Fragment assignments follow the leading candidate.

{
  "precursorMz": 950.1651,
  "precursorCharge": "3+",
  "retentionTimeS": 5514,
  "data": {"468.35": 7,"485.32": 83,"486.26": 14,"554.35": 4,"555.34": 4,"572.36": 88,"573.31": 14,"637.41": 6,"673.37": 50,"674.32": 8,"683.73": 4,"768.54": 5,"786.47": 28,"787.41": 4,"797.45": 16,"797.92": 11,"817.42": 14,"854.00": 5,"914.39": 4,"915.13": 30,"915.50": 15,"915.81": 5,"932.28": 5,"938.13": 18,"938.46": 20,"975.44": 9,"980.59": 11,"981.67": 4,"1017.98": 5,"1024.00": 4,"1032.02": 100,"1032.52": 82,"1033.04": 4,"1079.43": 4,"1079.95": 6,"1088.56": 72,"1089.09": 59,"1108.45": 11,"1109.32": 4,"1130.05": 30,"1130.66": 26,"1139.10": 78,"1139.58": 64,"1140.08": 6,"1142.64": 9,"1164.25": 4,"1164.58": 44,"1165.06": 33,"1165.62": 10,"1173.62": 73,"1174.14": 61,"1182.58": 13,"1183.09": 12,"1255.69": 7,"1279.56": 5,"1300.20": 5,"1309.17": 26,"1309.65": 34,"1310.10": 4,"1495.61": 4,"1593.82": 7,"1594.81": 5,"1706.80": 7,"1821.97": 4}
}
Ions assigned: 485.32 (y(5)); 572.36 (y(6) +S); 673.37 (y(7) +T); 786.47 (y(8) +L); 1142.64 (y(11) +DQI); 1255.69 (y(12) +L); 468.35 (b(1) +[+304.2071]-Y); 817.42 (b(4) +SYV); 980.59 (b(5) +Y); 1108.45 (b(6) +Q); 1279.56 (b(8) +GN); 1593.82 (b(11) +SQV); 797.45 (b(11)++); 1706.80 (b(12) +L); 854.00 (b(12)++); 1821.97 (b(13) +D); 975.44 (b(14)++ +Q); 1032.02 (b(15)++ +I); 1088.56 (b(16)++ +L); 1139.10 (b(17)++ +T); 1183.09 (b(18)++ +S); 1309.65 (b(21)++ +PGV); 554.35 (y(6)-H2O); 768.54 (y(8)-H2O); 1130.05 (b(17)-H2O++); 1173.62 (b(18)-H2O++); 1300.20 (b(21)-H2O++); 486.26 (y(5) isotope); 573.31 (y(6) isotope); 674.32 (y(7) isotope); 787.41 (y(8) isotope); 981.67 (b(5) isotope); 1109.32 (b(6) isotope); 1594.81 (b(11) isotope)
Peptide: [+304.2071]-YSYVYQGNSQVLDQILTSPGVGR (confidence 99%)
Modified residues: a TMTpro tag on the N-terminus | Backbone bonds with an ion: 14 of 22 | From protein: Putative large secreted protein (KY5_1825, A0A291Q5T2) | Taxon: Streptomyces formicae

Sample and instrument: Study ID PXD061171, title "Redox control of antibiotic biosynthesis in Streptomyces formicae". The sample derives from Streptomyces formicae. The sample: material: whole-cell biomass; medium: SFM agar; time: 5 days growth. The proteins had been digested by trypsin. Fragment spectra were generated by CID and measured on Orbitrap Eclipse. Expect fragment mass errors of up to 0.5 m/z.